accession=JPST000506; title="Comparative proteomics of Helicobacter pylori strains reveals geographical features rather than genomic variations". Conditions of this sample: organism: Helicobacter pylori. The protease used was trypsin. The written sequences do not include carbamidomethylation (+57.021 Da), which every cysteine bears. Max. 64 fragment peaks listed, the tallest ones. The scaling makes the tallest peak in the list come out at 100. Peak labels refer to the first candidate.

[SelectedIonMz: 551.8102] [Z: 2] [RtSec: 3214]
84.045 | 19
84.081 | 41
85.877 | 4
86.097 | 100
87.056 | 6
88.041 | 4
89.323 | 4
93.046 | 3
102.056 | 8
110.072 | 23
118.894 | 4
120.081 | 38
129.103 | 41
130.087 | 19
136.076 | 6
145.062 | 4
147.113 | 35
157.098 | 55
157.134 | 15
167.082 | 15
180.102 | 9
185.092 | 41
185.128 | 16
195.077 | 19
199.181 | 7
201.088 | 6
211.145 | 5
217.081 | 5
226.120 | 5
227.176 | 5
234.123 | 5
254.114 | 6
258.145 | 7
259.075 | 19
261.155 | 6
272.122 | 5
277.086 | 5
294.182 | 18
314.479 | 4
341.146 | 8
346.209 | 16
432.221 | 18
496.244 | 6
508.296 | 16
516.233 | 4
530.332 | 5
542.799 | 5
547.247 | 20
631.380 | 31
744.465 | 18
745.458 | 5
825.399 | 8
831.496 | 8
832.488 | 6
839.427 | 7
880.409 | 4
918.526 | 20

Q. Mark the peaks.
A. {"147.113": "y1", "346.209": "y3", "530.332": "y5", "631.380": "y6", "744.465": "y7", "831.496": "y8", "918.526": "y9", "508.296": "y10++", "185.092": "b2", "272.122": "b3", "129.103": "y1-H2O", "130.087": "y1-NH3", "258.145": "y2-NH3", "167.082": "b2-H2O", "254.114": "b3-H2O", "341.146": "b4-H2O", "157.098": "a2", "542.799": "p-H2O++", "157.134": "int. AL-CO", "185.128": "int. AL", "84.045": "imm(Q-NH3)", "84.081": "imm(K-NH3)", "86.097": "imm(L/I)"}

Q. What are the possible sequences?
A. SPSSLTALAQK
How sure: secure

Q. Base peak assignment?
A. What appears at m/z 86.097 is imm(L/I), namely the immonium ion of leucine or isoleucine.

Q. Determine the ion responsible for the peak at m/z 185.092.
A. m/z 185.092: b2, the first 2 residues (SP), charge 1+.

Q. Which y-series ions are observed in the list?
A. y1, y3, y5, y6, y7, y8, y9 and y10.